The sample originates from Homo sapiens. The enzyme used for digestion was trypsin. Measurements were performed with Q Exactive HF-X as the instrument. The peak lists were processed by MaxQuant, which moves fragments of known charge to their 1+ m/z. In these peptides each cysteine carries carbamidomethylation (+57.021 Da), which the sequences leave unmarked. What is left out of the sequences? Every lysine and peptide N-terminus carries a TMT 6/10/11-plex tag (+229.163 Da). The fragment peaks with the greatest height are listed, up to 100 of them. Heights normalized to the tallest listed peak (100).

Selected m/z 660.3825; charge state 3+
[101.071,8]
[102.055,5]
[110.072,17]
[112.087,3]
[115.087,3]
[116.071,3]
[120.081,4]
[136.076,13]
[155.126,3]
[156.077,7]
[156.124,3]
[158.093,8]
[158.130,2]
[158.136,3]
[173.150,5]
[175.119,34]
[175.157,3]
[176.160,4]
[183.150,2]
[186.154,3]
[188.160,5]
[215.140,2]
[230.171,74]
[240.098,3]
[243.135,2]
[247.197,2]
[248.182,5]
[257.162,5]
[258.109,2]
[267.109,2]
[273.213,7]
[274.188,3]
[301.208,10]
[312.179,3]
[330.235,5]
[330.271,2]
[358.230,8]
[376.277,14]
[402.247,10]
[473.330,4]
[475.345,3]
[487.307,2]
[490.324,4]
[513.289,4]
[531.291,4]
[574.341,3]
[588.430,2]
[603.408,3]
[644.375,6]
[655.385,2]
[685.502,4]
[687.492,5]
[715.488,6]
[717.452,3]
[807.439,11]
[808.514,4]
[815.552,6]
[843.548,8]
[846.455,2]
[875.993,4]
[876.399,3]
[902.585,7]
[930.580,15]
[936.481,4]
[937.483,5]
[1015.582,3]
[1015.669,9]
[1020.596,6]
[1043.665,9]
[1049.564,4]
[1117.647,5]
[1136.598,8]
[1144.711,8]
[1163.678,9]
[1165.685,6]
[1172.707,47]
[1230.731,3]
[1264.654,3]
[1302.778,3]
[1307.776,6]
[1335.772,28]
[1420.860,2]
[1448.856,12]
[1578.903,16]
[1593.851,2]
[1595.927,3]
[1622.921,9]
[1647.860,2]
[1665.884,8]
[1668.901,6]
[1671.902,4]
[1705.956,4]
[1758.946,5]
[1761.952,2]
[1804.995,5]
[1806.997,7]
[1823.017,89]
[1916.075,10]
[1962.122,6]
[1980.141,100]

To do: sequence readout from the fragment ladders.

Charge 3+ and m/z 660.3825 put the neutral mass of the precursor at 1978.126 Da.

y ladder as read from the C-terminus, with water plus a proton (19.018) as the base:
y1 175.119: +156.101 = R
y2 274.188: +99.069 = V
y3 402.247: +128.059 = Q
y4 531.291: +129.044 = E
y5 644.375: +113.084 = L/I
y6 807.439: +163.064 = Y
y7 936.481: +129.042 = E
y8 1049.564: +113.083 = L/I
y9 1136.598: +87.034 = S
y10 1264.654: +128.056 = Q
Spacing between the final y ion and MH+: 714.48 = a gap (could be K(+229.16) + Q, after taking off the terminal +229.16, in either order)

We read the b series from the N-terminus, starting from a proton (1.007):
b1 358.230: +357.223 = Q with the terminal +229.16
b2 715.488: +357.258 = K(+229.16)
b3 843.548: +128.060 = Q
b4 930.580: +87.032 = S
b5 1043.665: +113.085 = L/I
b6 1172.707: +129.042 = E
b7 1335.772: +163.065 = Y
b8 1448.856: +113.084 = L/I
b10 1705.956: +257.100 = a gap (could be A + W, or C(+57.02) + P, or E + Q, in either order)
Gap between the last b ion and the whole peptide (MH+, less water): 255.17 = a gap (could be R + V, in either order)

The match is QKQSLEYLEQVR (calculated mass 1978.125 Da). The mass differences alone cannot distinguish L from I.

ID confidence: 99%
Ions assigned: immonium Q = 101.071, immonium E = 102.055, immonium R-NH3 = 112.087, immonium Y = 136.076, y1-NH3 = 158.093, y1 = 175.119, cleaved tag = 230.171, y2-NH3 = 257.162, y2 = 274.188, a1 = 330.235, b1 = 358.230, y3 = 402.247, y4 = 531.291, y5 = 644.375, a2 = 687.492, b2 = 715.488, y6 = 807.439, a3 = 815.552, b3 = 843.548, a4 = 902.585, b4 = 930.580, y7 = 936.481, a5 = 1015.669, b5 = 1043.665, y8 = 1049.564, y9 = 1136.598, a6 = 1144.711, b6 = 1172.707, y10 = 1264.654, a7 = 1307.776, b7 = 1335.772, a8 = 1420.860, b8 = 1448.856, b10 = 1705.956